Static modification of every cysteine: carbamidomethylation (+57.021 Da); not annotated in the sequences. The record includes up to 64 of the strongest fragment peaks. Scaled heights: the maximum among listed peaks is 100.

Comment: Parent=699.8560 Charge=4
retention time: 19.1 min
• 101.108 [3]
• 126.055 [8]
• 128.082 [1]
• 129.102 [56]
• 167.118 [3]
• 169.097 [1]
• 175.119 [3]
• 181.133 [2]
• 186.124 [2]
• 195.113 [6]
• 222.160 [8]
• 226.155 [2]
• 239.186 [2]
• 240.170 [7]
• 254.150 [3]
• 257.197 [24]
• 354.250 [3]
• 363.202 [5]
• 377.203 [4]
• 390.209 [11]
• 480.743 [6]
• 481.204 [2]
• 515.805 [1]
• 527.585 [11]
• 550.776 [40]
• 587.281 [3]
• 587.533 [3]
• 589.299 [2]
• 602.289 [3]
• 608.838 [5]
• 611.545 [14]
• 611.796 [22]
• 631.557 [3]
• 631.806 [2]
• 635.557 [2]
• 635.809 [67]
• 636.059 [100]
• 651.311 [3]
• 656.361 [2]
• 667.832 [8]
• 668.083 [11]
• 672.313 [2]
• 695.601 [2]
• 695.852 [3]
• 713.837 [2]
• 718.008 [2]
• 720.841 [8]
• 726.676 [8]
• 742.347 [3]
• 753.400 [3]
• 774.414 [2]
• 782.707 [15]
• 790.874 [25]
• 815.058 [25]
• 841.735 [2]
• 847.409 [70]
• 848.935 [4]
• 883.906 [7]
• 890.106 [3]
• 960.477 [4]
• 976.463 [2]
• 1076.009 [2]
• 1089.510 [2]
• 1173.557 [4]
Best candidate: KKPPPAPEGKGEPGPNDVRGGEPDGSAR, high
Monoisotopic mass: 2795.3951 Da; Share of listed intensity explained: 89%; Organism: Homo sapiens; Neutral mass: 2795.395 Da
Fragment matches: y1 at 175.12 | y4 at 390.21 | y6 at 602.29 | y11++ at 550.78 | y14++ at 713.84 | y15++ at 742.35 | y16++ at 790.87 | y16+++ at 527.59 | y18++ at 883.91 | y20++ at 976.46 | y20+++ at 651.31 | y22++ at 1089.51 | y22+++ at 726.68 | y24++ at 1173.56 | y24+++ at 782.71 | y25+++ at 815.06 | y25++++ at 611.55 | y26+++ at 847.41 | y26++++ at 635.81 | y27+++ at 890.11 | y27++++ at 667.83 | b2 at 257.20 | b2++ at 129.10 | b3 at 354.25 | b4++ at 226.16 | b10++ at 515.81 | b12++ at 608.84 | b17++ at 848.94 | b2-H2O at 239.19 | b2-NH3 at 240.17 | a1 at 101.11 | precursor-NH3++++ at 695.60 | int(PP-CO) at 167.12 | int(PA) at 169.10 | int(GK) at 186.12 | int(PP) at 195.11 | int(PPPA) at 363.20 | int(PGPND) at 481.20 | int(PPPAPE) at 589.30 | y25++++ iso1 at 611.80 | y26++++ iso1 at 636.06 | y27++++ iso1 at 668.08 | precursor-NH3++++ iso1 at 695.85

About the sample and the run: Sample origin: Homo sapiens. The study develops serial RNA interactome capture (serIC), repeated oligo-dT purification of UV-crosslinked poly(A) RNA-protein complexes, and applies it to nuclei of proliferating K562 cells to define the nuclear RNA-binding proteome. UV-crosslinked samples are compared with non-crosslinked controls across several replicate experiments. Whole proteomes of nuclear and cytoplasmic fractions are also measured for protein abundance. Digestion was done with trypsin. Fragmentation method: HCD.